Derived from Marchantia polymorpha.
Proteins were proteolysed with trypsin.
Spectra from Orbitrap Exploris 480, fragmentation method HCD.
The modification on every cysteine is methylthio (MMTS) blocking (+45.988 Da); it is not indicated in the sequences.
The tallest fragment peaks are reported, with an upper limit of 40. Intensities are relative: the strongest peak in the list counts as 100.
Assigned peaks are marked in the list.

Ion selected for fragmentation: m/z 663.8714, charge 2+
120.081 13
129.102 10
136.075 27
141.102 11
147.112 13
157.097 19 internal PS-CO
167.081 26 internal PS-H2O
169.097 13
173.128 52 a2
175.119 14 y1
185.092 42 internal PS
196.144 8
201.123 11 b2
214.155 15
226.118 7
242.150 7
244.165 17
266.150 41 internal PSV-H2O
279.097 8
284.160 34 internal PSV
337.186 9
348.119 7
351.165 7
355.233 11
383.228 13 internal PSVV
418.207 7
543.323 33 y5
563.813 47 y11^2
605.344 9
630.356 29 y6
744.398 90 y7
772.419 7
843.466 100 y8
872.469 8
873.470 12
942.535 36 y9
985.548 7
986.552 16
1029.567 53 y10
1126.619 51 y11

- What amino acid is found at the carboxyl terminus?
  The residue is arginine (R).

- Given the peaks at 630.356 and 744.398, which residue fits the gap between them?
  Delta = 114.042; match: asparagine (N) (residue mass 114.043).

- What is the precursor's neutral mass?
  1325.728 Da = 2 × (m/z − 1.00728).

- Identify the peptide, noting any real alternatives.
  1. SLPSVVNSPTGLR (99%)

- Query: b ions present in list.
  b2.

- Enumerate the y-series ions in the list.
  y1, y5, y6, y7, y8, y9, y10 and y11.

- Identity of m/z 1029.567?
  At m/z 1029.567 the ion is y10, which denotes the last 10 residues (SVVNSPTGLR), charge 1+.